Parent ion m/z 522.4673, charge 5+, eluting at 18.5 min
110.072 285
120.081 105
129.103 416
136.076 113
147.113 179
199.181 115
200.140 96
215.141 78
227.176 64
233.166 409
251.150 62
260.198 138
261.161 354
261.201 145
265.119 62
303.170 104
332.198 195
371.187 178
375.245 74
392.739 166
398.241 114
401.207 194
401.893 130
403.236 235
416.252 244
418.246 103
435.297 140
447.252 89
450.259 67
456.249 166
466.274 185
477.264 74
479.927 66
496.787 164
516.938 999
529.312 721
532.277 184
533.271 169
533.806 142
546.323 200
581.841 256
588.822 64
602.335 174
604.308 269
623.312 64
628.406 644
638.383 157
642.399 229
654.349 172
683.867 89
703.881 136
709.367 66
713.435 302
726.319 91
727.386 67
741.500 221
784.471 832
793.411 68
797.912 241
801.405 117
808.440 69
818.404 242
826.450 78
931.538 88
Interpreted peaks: y8²⁺ at 450.259, y12²⁺ at 654.349, y13²⁺ at 703.881, y15²⁺ at 797.912, y15³⁺ at 532.277, imm. H at 110.072
Possible peptides:
1) AASNQSEVNIGMVGHVDHGKTSLTR | 60%
Likely also present: LFAAIPERK (2+), giving y1 at 147.113, b2 at 261.161, b3 at 332.198, b4 at 403.236, y4 at 529.312, y5 at 642.399, y6 at 713.435, y7 at 784.471, y8 at 931.538

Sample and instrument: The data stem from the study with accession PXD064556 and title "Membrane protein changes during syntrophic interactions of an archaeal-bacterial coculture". Species in the dataset: Nitratidesulfovibrio vulgaris str. Hildenborough and Methanococcus maripaludis S2. Sample conditions: material: whole cells; medium: CCMA medium, anaerobic, 37 °C; time: stationary phase. For digestion, trypsin was used. These are HCD spectra acquired on Orbitrap Exploris 480.